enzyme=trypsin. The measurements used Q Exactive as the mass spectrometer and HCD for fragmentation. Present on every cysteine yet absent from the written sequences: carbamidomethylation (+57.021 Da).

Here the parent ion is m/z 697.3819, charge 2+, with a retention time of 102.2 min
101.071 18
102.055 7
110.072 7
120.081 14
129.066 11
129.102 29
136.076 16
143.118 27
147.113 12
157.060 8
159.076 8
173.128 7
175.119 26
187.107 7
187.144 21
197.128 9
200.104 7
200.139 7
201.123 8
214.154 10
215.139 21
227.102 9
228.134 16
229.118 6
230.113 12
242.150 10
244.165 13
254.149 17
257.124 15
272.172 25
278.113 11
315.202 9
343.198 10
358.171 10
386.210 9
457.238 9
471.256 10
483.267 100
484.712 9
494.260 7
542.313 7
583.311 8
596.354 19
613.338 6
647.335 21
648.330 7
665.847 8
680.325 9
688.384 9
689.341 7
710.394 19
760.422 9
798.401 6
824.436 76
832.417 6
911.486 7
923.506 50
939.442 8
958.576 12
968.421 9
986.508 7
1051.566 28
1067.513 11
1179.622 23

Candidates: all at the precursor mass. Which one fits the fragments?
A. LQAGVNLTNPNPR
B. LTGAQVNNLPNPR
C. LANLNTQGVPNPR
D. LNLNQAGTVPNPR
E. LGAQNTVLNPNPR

B = LTGAQVNNLPNPR.

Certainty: 99%
Fragment assignments:
101.071: imm(Q)
129.066: int(GA)
159.076: int(TG)
175.119: y1
187.144: a2
197.128: b2-H2O
200.104: int(AQ)
200.139: int(QV-CO)
215.139: b2
228.134: int(QV)
230.113: int(TGA)
244.165: a3
254.149: b3-H2O
257.124: int(GAQ)
272.172: y2
315.202: a4
343.198: b4
358.171: int(TGAQ)
386.210: y3
471.256: b5
483.267: y4
596.354: y5
710.394: y6
824.436: y7
911.486: b9
923.506: y8
1051.566: y9
1179.622: y11